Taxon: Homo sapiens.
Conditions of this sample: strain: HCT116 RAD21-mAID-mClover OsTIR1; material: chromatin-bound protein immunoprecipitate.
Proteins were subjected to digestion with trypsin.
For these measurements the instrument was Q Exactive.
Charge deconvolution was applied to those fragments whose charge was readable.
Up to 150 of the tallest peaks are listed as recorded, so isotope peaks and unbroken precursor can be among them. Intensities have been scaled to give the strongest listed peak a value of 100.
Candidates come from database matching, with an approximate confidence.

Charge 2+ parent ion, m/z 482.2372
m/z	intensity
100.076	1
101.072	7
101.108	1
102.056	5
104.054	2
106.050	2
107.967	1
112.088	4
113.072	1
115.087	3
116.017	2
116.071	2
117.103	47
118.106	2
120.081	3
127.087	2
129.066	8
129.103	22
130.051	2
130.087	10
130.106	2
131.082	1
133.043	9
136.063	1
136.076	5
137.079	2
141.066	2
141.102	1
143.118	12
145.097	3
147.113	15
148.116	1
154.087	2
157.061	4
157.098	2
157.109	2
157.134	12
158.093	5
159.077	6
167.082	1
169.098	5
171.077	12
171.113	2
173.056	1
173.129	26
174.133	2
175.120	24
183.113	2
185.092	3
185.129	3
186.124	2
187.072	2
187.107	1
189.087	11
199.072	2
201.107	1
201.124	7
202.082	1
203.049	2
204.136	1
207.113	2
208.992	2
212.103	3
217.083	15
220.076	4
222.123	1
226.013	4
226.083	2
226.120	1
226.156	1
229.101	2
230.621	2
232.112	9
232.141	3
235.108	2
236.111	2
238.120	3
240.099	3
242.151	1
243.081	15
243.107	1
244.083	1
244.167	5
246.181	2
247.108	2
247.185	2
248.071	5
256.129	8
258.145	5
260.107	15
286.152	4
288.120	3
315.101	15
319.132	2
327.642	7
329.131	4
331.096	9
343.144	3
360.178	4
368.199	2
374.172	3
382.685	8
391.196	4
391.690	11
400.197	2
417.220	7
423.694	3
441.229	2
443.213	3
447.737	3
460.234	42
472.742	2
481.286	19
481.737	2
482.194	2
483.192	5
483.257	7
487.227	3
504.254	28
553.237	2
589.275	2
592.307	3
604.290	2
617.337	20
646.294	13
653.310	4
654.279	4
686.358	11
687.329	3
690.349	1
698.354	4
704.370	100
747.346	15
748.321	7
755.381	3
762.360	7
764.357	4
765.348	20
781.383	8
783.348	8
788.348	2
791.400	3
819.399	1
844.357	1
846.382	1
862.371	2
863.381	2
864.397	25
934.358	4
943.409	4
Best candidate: VC[Carbamidomethyl]SLSNQR
ID confidence: 99%
Modifications: carbamidomethylation on C2
Calculated monoisotopic mass: 962.4604 Da
Mass error: -0.5 ppm
Share of listed intensity explained: 30%
Cleavages seen: 6 of 7
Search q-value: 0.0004
Source protein: Protein ITPRID2 (ITPRID2, P28290)
Order taken from the database: N6-Q7
Fragment annotation: 101.07 imm(Q); 112.09 imm(R-NH3); 133.04 imm(C(cam)); 157.11 y_1-H2O; 158.09 y_1-NH3; 175.12 y_1; 232.11 a_2; 260.11 b_2; 286.15 y_2-NH3; 329.13 b_3-H2O; 400.20 y_3-NH3; 417.22 y_3; 423.69 y_7-H2O²⁺; 487.23 y_4-NH3; 504.25 y_4; 617.34 y_5; 686.36 y_6-H2O; 704.37 y_6; 846.38 y_7-H2O; 864.40 y_7